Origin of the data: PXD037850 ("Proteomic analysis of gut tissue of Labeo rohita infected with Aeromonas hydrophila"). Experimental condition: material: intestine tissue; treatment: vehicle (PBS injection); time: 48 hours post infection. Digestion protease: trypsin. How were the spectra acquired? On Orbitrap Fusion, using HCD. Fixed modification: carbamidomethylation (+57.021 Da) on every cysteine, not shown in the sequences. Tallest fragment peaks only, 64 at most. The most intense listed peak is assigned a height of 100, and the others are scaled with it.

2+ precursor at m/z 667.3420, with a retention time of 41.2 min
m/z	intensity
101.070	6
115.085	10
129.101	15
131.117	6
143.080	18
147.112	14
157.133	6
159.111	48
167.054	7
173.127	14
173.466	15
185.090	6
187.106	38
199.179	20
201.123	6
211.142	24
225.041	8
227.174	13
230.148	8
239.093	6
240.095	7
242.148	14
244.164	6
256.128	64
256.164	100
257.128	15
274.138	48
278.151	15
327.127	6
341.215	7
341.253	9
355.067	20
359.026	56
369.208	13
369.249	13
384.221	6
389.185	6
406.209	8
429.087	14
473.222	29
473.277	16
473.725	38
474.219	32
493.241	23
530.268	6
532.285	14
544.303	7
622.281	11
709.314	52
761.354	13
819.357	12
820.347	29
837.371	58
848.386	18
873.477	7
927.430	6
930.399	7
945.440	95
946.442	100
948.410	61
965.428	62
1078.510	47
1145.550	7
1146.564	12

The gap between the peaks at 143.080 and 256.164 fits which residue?
The residue mass of leucine or isoleucine (L/I) is 113.084, which matches the gap of 113.084.

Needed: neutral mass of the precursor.
Result 1332.669 Da; calc: (m/z − 1.00728) × 2.

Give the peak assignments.
147.11,y1 +K
278.15,y2 +M
406.21,y3 +Q
493.24,y4 +S
622.28,y5 +E
709.31,y6 +S
837.37,y7 +Q
965.43,y8 +Q
1078.51,y9 +L
143.08,b2 +AA
256.16,b3 +L
369.25,b4 +L
129.10,y1-H2O
389.19,y3-NH3
819.36,y7-H2O
820.35,y7-NH3
948.41,y8-NH3
115.09,a2
341.25,a4
101.07,imm(Q)

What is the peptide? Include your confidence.
* AALLQQSESQMK [high]
Likely interfering peptide: SVSLPSGCAPAGTK, 2+, precursor 666.34. Ions: b2 187.11, b3 274.14, y6 544.30, y8 761.35, y9 848.39, y10 945.44, y12 1145.55